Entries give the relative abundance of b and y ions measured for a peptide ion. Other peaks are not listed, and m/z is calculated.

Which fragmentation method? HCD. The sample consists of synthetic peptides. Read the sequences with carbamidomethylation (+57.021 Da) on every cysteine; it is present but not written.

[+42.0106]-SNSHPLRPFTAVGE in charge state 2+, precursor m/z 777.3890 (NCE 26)
148.060 <4> <y1>
205.082 <12> <y2>
244.093 <2> <b2>
304.150 <7> <y3>
331.125 <7> <b3>
375.187 <2> <y4>
468.184 <47> <b4>
476.235 <2> <y5>
539.775 <3> <b9(2+)>
565.237 <2> <b5>
590.299 <19> <b10(2+)>
612.330 <11> <y11(2+)>
625.817 <80> <b11(2+)>
655.846 <2> <y12(2+)>
675.352 <74> <b12(2+)>
678.321 <5> <b6>
703.862 <24> <b13(2+)>
712.868 <6> <y13(2+)>
720.356 <11> <y7>
834.422 <18> <b7>
876.457 <6> <y8>
989.541 <4> <y9>
1078.543 <4> <b9>
1086.594 <100> <y10>
1179.591 <3> <b10>
1223.653 <6> <y11>
1250.628 <9> <b11>
1310.685 <1> <y12>
1349.696 <3> <b12>
1406.718 <1> <b13>

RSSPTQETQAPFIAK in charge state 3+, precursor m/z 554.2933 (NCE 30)
147.113 <17> <y1>
214.616 <3> <b4(2+)>
218.150 <26> <y2>
244.140 <6> <b2>
265.140 <10> <b5(2+)>
288.181 <17> <y5(2+)>
329.169 <5> <b6(2+)>
331.172 <44> <b3>
331.234 <18> <y3>
393.691 <16> <b7(2+)>
428.225 <1> <b4>
438.253 <6> <y8(2+)>
444.215 <21> <b8(2+)>
478.302 <8> <y4>
508.244 <1> <b9(2+)>
529.273 <81> <b5>
543.762 <8> <b10(2+)>
575.355 <100> <y5>
646.392 <82> <y6>
657.331 <84> <b6>
665.854 <3> <y12(2+)>
774.451 <39> <y7>
786.374 <63> <b7>
875.499 <45> <y8>
887.422 <12> <b8>
1004.541 <23> <y9>
1015.480 <6> <b9>
1086.517 <5> <b10>
1132.600 <2> <y10>
1330.639 <1> <b12>

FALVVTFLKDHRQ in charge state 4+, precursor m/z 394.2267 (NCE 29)
147.076 <8> <y1>
219.113 <64> <b2>
332.197 <79> <b3>
342.183 <32> <y5(2+)>
398.725 <57> <y6(2+)>
431.265 <25> <b4>
440.236 <100> <y3>
472.259 <54> <y7(2+)>
522.783 <100> <y8(2+)>
555.263 <57> <y4>
572.317 <46> <y9(2+)>
621.851 <33> <y10(2+)>
683.358 <47> <y5>
796.442 <29> <y6>

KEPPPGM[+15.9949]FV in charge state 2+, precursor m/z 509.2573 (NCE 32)
118.086 <20> <y1>
258.145 <28> <b2>
265.155 <84> <y2>
275.155 <5> <b5(2+)>
303.666 <12> <b6(2+)>
355.198 <36> <b3>
377.184 <28> <b7(2+)>
412.190 <2> <y3>
450.718 <7> <b8(2+)>
452.250 <23> <b4>
549.303 <5> <b5>
566.264 <29> <y5>
606.325 <100> <b6>
663.317 <71> <y6>
753.360 <94> <b7>
760.370 <75> <y7>
900.428 <19> <b8>

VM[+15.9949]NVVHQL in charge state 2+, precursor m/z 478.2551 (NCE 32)
132.102 <39> <y1>
247.111 <39> <b2>
260.160 <22> <y2>
348.679 <6> <b6(2+)>
355.203 <6> <y6(2+)>
361.154 <39> <b3>
397.219 <100> <y3>
428.721 <9> <y7(2+)>
460.222 <21> <b4>
496.288 <42> <y4>
559.291 <5> <b5>
595.356 <16> <y5>
696.350 <10> <b6>
709.399 <66> <y6>
856.435 <34> <y7>

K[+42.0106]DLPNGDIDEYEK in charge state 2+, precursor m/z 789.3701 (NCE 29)
147.113 <4> <y1>
276.155 <4> <y2>
286.140 <100> <b2>
399.224 <71> <b3>
439.219 <8> <y3>
568.261 <10> <y4>
590.262 <20> <y10(2+)>
646.804 <13> <y11(2+)>
683.288 <11> <y5>
796.372 <10> <y6>
911.399 <3> <y7>
968.421 <13> <y8>
1082.464 <14> <y9>
1179.516 <97> <y10>
1292.600 <10> <y11>
1407.627 <4> <y12>